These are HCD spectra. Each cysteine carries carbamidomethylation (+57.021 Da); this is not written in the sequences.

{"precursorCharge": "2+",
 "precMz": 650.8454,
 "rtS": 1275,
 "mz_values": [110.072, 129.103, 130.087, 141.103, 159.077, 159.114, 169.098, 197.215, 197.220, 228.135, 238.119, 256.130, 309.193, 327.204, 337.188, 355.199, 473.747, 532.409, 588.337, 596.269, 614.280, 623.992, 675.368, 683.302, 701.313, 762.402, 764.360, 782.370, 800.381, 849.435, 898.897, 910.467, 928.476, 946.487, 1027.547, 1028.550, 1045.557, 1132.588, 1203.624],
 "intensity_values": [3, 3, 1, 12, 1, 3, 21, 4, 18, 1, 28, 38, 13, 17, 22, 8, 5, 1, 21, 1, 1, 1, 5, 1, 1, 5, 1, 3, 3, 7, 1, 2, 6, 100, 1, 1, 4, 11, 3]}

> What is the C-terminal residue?
K, lysine.

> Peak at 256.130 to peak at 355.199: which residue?
Observed difference: 99.069. Matching residue: valine (V). Residue mass: 99.068.

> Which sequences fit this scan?
PASVPSSSPGTSVK
Conf.: very strong, 99%
Runners-up: -

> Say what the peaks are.
* 129.103 = y1-H2O
* 130.087 = y1-NH3
* 141.103 = a2
* 159.077 = internal-AS
* 169.098 = b2
* 228.135 = a3
* 238.119 = b3-H2O
* 256.130 = b3
* 327.204 = a4
* 337.188 = b4-H2O
* 355.199 = b4
* 473.747 = y10^2
* 588.337 = y6
* 675.368 = y7
* 762.402 = y8
* 849.435 = y9
* 928.476 = y10-H2O
* 946.487 = y10
* 1027.547 = y11-H2O
* 1028.550 = y11-H2O isotope
* 1045.557 = y11
* 1132.588 = y12
* 1203.624 = y13

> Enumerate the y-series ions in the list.
y6, y7, y8, y9, y10, y11, y12 and y13.

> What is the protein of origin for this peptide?
Cytoplasmic dynein 1 light intermediate chain 2 (DYNC1LI2, O43237), residues 400 to 413.

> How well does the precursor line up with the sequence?
The deviation from the calculated m/z of 650.8408 is +7.1 ppm.

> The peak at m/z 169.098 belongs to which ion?
That peak, m/z 169.098, is b2: the first 2 residues (PA), charge 1+.